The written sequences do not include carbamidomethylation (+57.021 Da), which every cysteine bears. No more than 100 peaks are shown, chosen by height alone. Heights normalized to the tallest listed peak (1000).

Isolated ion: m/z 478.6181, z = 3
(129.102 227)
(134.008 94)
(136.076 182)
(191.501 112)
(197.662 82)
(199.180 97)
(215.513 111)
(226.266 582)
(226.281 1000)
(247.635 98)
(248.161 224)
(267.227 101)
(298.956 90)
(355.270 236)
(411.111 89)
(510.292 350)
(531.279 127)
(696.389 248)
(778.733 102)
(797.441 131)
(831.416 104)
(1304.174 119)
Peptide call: KILPANTSVYVTK, probability 0.90
Mods: none; Formula: C66H112N16O19; Mass error: +2.4 ppm; Share of listed intensity explained: 38%; Cleavages seen: 5 of 12; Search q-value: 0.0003; Protein: Uncharacterized protein (CHLRE_06g272850v5, A8HVP7); Residues: 76-88; Precursor neutral mass: 1432.832 Da; Residues the ladder does not order: K1-L3, P4-N6, S8-V9, Y10-V11, T12-K13
Fragment assignments: 510.292: y4, 696.389: y6, 355.270: b3, 129.102: y1-H2O, 248.161: y2, 136.076: imm(Y), 797.441: y7, 531.279: y10-H2O 2+

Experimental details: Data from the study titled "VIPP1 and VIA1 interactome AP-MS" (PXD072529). Organisms in this study: Synechocystis sp. PCC 6803 and Chlamydomonas reinhardtii. The sample: extract: co-immunoprecipitation eluate, in-gel trypsin digest. The proteins had been digested by trypsin. The method of fragmentation was HCD.